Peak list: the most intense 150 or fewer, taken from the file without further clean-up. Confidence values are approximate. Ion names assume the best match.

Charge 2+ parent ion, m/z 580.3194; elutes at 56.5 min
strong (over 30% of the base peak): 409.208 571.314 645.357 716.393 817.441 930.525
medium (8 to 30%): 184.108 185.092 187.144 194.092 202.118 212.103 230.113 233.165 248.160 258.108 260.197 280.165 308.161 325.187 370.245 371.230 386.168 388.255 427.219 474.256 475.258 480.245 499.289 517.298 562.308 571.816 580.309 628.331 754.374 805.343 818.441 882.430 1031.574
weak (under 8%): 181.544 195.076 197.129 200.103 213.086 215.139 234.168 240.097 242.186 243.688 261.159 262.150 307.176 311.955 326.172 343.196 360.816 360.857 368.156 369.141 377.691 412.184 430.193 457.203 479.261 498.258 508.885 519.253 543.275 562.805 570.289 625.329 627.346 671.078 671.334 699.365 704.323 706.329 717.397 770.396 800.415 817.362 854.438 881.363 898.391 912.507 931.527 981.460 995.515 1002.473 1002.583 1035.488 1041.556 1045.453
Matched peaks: 260.197 y2 +LK, 388.255 y3 +Q, 517.298 y4 +E, 645.357 y5 +Q, 716.393 y6 +A, 817.441 y7 +T, 930.525 y8 +L, 1031.574 y9 +T, 230.113 b2 +QT, 343.196 b3 +L, 242.186 y2-H2O, 370.245 y3-H2O, 371.230 y3-NH3, 499.289 y4-H2O, 627.346 y5-H2O, 628.331 y5-NH3, 699.365 y6-NH3, 800.415 y7-NH3, 912.507 y8-H2O, 212.103 b2-H2O, 213.086 b2-NH3, 325.187 b3-H2O, 326.172 b3-NH3, 427.219 b4-NH3, 498.258 b5-NH3, 625.329 b6-H2O, 754.374 b7-H2O, 882.430 b8-H2O, 995.515 b9-H2O, 202.118 a2, 571.314 p-H2O 2+, 187.144 int TL-CO, 197.129 int TL-H2O, 200.103 int AQ, 215.139 int TL, 240.097 int QE-H2O, 258.108 int QE, 368.156 int QEQ-H2O, 386.168 int QEQ, 430.193 int TAQE, 457.203 int AQEQ, 571.816 p-H2O 2+ 13C, 717.397 y6 13C, 818.441 y7 13C, 931.527 y8 13C
Best match: QTLTAQEQLK (high, 99%)
Mods: none; Formula: C49H86N14O18; Calculated mass: 1158.6245 Da; Explained intensity: 67%; Backbone bonds with an ion: 8 of 9; Protein match: RNA polymerase sigma-70 factor, ECF subfamily (CT0648, Q8KEN8); Neutral mass: 1158.624 Da

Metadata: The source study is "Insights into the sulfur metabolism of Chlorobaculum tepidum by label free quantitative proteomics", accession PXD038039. Source organism: Chlorobaculum tepidum TLS. The digesting enzyme was trypsin. Dissociation method: HCD.